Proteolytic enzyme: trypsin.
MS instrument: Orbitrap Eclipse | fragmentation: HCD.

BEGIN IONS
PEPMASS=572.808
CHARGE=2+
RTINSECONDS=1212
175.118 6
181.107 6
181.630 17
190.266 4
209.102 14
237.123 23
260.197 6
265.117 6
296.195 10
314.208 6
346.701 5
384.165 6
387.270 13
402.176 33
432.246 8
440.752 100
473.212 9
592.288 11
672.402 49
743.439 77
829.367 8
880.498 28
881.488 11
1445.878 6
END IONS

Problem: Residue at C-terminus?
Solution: The residue is arginine (R).

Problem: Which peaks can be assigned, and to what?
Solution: 175.118 y1, 181.107 internal HA-CO, 209.102 internal HA, 237.123 a2, 265.117 b2, 384.165 b3-H2O, 387.270 y3, 402.176 b3, 440.752 y8²⁺, 473.212 b4, 672.402 y6, 743.439 y7, 880.498 y8

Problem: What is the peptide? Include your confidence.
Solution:
#1 TYHAVADVIR, 0.99

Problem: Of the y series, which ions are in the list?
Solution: y1, y3, y6, y7 and y8.

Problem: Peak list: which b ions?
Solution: b2, b3 and b4.

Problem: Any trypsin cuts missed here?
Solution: Count: 0.

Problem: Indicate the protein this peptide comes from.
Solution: Dolichyl-diphosphooligosaccharide--protein glycosyltransferase subunit OST6 (OST6, Q03723), residues 87 to 96.